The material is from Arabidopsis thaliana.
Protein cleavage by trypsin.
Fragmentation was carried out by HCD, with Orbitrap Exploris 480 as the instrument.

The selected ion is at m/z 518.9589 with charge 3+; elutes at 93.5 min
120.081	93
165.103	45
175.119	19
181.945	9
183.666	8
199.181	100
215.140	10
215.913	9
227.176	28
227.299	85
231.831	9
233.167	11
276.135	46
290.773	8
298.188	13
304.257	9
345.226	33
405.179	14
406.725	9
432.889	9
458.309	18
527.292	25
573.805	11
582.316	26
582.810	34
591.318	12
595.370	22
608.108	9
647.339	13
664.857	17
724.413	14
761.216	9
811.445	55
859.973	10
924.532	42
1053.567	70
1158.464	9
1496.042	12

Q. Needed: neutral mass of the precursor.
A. 1553.855 Da, found by subtracting 1.00728 from the m/z and multiplying the difference by 3.

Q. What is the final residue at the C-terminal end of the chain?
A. It is arginine (R).

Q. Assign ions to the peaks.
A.
| m/z | ion |
|---|---|
| 120.08 | immonium F |
| 175.12 | y1+ |
| 199.18 | a2+ |
| 227.18 | b2+ |
| 276.14 | internal FQ |
| 298.19 | y5++ |
| 345.23 | y3+ |
| 405.18 | internal FQE |
| 458.31 | y4+ |
| 527.29 | y9++ |
| 582.32 | y10-H2O++ |
| 582.81 | y10-NH3++ |
| 591.32 | y10++ |
| 595.37 | y5+ |
| 664.86 | y11++ |
| 724.41 | y6+ |
| 811.45 | y7+ |
| 924.53 | y8+ |
| 1053.57 | y9+ |

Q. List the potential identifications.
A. ILFQELSEHLGIR
Confidence: high
Runners-up: none found

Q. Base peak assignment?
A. mz=199.181; ion=a2+; description=the first 2 residues (IL), charge 1+, minus CO

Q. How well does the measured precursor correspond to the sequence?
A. The calculated m/z is 518.9595, so the error is -1.1 ppm.